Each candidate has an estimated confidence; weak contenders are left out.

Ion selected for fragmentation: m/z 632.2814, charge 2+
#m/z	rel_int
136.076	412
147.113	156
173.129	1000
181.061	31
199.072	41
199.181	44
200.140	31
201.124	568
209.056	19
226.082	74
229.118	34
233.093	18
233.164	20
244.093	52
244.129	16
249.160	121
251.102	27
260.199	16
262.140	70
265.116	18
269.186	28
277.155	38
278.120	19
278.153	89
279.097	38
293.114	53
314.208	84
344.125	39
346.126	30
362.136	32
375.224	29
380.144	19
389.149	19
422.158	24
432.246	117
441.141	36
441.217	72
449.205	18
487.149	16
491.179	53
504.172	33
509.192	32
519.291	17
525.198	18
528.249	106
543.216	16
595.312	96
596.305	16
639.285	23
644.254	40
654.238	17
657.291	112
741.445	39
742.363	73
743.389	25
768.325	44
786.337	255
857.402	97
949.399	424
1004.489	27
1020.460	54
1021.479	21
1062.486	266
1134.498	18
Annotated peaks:
- Imm-Y, 136.076
- y1, 147.113
- b2-18, 226.082
- b2, 244.093
- y2-18, 244.129
- y2, 262.140
- y3, 375.224
- b3-18, 389.149
- y4, 432.246
- int. YGLD, 449.205
- b4-18, 504.172
- y5, 595.312
- y7, 857.402
- y8, 1020.460
- y9, 1134.498
Call: ENYDFYGLDK (confidence 99%)
PTMs: none
Precursor mass error: +2.1 ppm
Matched intensity: 23%
Cleavages seen: 8 of 9
Measured neutral mass: 1262.548 Da
Stretches of unproven order: D4-F5
Looks chimeric with: SLLYEESYMK/2 at m/z 631.80, with b2 201.124, y2 278.153, b3 314.208, y3 441.217, y4 528.249, y5 657.291, y6 786.337, y7 949.399, y8 1062.486

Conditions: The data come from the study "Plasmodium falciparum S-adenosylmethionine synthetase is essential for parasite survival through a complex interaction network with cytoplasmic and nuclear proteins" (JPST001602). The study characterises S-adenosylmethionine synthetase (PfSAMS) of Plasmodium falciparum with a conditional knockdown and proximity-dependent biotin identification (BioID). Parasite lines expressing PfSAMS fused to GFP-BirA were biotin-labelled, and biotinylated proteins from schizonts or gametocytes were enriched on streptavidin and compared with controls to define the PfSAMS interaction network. The sample: organism: Plasmodium falciparum; strain: NF54; extract: streptavidin pull-down of biotinylated proteins; method: nanoLC-MS/MS Orbitrap Exploris 480 DDA positive mode. Proteins were digested with trypsin. The method of fragmentation was HCD.